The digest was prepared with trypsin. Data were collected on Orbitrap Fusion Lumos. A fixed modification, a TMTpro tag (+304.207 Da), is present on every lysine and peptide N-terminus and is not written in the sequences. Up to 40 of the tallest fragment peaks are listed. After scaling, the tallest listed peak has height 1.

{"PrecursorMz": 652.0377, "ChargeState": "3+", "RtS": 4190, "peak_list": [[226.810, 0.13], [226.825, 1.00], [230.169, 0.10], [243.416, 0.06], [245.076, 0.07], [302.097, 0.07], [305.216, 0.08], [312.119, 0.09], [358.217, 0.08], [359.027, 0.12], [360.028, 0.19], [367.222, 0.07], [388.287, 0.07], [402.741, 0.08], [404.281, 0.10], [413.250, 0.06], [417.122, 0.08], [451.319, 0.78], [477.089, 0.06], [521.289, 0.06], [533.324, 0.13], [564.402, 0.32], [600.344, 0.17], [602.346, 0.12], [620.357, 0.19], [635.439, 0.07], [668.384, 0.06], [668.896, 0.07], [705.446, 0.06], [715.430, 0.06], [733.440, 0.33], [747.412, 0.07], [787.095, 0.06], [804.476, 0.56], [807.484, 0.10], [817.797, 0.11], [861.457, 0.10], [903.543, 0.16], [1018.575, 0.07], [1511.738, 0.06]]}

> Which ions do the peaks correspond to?
  451.319 y1
  564.402 y2
  635.439 y3
  807.484 y5
  404.281 b1
  533.324 b2
  620.357 b3
  733.440 b4
  804.476 b5
  903.543 b6
  1018.575 b7
  367.222 y4-NH3++
  602.346 b3-H2O
  715.430 b4-H2O
  705.446 a4
  245.076 DE internal
  302.097 DEG internal
  417.122 DEGD internal
  305.216 tag ion

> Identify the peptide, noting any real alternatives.
#1 VESLAVDEGDAIK 99%